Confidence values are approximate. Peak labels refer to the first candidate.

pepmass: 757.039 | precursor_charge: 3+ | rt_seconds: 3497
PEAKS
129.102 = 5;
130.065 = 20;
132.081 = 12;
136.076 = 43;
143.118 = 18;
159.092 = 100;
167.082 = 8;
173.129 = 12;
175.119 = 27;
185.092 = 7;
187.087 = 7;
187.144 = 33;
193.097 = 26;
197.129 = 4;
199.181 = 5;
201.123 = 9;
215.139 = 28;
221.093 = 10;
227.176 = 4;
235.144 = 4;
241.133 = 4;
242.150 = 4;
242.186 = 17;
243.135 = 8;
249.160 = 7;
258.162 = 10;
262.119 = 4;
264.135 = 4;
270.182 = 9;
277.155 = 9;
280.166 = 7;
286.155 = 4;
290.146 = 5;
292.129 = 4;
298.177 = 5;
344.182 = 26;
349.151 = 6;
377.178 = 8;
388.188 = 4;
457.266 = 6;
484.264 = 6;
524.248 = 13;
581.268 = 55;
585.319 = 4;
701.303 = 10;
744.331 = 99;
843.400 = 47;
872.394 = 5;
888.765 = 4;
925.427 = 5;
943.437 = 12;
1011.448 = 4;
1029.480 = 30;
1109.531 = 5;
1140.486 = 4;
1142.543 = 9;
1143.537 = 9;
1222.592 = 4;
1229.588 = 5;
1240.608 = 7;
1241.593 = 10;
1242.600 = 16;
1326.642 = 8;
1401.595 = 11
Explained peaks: imm. Y (136.076) | imm. W (159.092) | internal PS-H2O (167.082) | internal SL-CO (173.129) | y1 (175.119) | internal PS (185.092) | a2 (187.144) | internal YG-CO (193.097) | b2-H2O (197.129) | internal SL (201.123) | b2 (215.139) | internal YG (221.093) | internal IQ (242.150) | internal IE (243.135) | internal WV-CO (258.162) | internal PSL-H2O (280.166) | internal WV (286.155) | y2 (290.146) | internal GFS (292.129) | internal PSL (298.177) | b3 (344.182) | y3 (377.178) | b4 (457.266) | y4 (524.248) | y5 (581.268) | b5 (585.319) | y6 (744.331) | y7 (843.400) | b8 (872.394) | b9-H2O (925.427) | b9 (943.437) | y8 (1029.480) | b12-H2O (1222.592) | y10 (1229.588) | b12 (1240.608) | y11 (1326.642)
Assignment: TIEIQGDDAPSLWVYGFSDR [99%]
Mods: none
Formula: C102H149N25O34
Theoretical neutral mass: 2268.0699 Da
Intensity explained: 75%
Bonds covered: 15 of 19
Protein: Beta-crystallin B1 (CRYBB1, P53674)
Taxon: Homo sapiens
Neutral mass: 2268.095 Da
Cleavage: one end was not made by the enzyme
Residues whose order the peaks leave open: T1-I2, G6-D8, S11-L12

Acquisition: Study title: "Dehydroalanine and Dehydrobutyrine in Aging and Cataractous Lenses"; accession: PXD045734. Source species: Homo sapiens. Recorded for this sample: material: lens fiber cells; extract: urea-insoluble fraction; lens region: inner nucleus. Enzymatic digestion was performed using trypsin. The spectra come from Q Exactive, and fragmentation was by HCD.